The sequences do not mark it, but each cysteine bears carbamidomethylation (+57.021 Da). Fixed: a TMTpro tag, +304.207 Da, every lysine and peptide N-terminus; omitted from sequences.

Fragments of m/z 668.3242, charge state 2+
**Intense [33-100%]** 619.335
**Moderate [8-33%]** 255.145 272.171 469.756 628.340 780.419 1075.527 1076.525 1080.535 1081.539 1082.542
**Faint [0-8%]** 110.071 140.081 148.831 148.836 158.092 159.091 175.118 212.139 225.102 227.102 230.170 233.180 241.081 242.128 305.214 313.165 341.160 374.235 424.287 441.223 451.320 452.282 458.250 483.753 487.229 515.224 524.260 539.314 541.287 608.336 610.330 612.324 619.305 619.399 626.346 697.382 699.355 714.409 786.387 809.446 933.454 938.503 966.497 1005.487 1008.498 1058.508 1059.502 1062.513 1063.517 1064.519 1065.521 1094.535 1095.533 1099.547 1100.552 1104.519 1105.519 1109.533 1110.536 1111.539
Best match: FSSAT(ph)WPR (high)
Elemental formula: C52[13C]7H88N13[15N]2O18P
Calculated mass: 1334.6345 Da
Explained intensity: 48%
Bond coverage: 7 of 7
Species: Homo sapiens
Residues whose order the peaks leave open: none
Annotation:
175.118  y1 +R
272.171  y2 +P
458.250  y3 +W
452.282  b1 +F
539.314  b2 +S
626.346  b3 +S
697.382  b4 +A
158.092  y1-NH3
255.145  y2-NH3
441.223  y3-NH3
541.287  y4-H3PO4
612.324  y5-H3PO4
699.355  y6-H3PO4
786.387  y7-H3PO4
608.336  b3-H2O
780.419  b5-H3PO4
966.497  b6-H3PO4
424.287  a1
619.335  precursor-H3PO4 2+
159.091  W immonium
305.214  tag ion

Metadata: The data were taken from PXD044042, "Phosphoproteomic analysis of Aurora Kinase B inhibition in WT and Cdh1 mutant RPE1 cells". Sample from Homo sapiens. Sample details: strain: RPE1; material: cells; tmt mix: wild type and Cdh1 mutant, barasertib and untreated. The proteins underwent trypsin digestion. Peptides were fragmented with HCD and the spectra were recorded on Orbitrap Eclipse.